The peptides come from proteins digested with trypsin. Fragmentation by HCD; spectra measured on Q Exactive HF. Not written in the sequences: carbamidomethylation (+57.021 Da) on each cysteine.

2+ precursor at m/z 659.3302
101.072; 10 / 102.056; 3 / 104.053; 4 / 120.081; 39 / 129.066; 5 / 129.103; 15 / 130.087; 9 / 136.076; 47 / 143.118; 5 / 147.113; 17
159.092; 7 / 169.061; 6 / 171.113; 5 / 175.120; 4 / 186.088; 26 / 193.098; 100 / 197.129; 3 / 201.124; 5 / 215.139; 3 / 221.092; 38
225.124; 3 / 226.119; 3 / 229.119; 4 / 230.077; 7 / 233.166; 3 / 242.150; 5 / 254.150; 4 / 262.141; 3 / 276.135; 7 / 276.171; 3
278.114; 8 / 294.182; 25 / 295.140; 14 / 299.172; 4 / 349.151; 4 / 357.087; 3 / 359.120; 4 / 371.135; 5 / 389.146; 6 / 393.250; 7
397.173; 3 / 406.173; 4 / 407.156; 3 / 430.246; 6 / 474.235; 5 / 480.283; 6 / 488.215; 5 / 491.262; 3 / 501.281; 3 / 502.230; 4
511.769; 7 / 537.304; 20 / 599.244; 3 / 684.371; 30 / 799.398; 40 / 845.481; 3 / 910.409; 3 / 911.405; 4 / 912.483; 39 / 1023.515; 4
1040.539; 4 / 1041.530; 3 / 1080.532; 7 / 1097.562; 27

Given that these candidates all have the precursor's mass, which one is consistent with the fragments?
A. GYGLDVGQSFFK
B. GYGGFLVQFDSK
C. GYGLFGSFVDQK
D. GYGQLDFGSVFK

Answer: D
Looking at matched b and y ions, we get 6 for A, 5 for B, 5 for C and 13 for D.

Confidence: confident, 99%
What each peak is: a(2) 193.098; imm. Y 136.076; y(7) 799.398; y(8) 912.483; imm. F 120.081; b(2) 221.092; y(6) 684.371; y(10) 1097.562; internal GQ 186.088; y(2) 294.182; y(5) 537.304; y(1) 147.113; y(1)-H2O 129.103; imm. Q 101.072; y(1)-NH3 130.087; b(3) 278.114; y(3) 393.250; y(9)-H2O^2+ 511.769; y(10)-NH3 1080.532; b(4)-NH3 389.146; y(4) 480.283; internal QL 242.150; internal LD-CO 201.124; b(4) 406.173; internal GQL 299.172; y(9) 1040.539; internal YGQ 349.151; internal LD 229.119; y(9)-NH3 1023.515; b(5)-NH3 502.230; y(2)-H2O 276.171; internal DFGS 407.156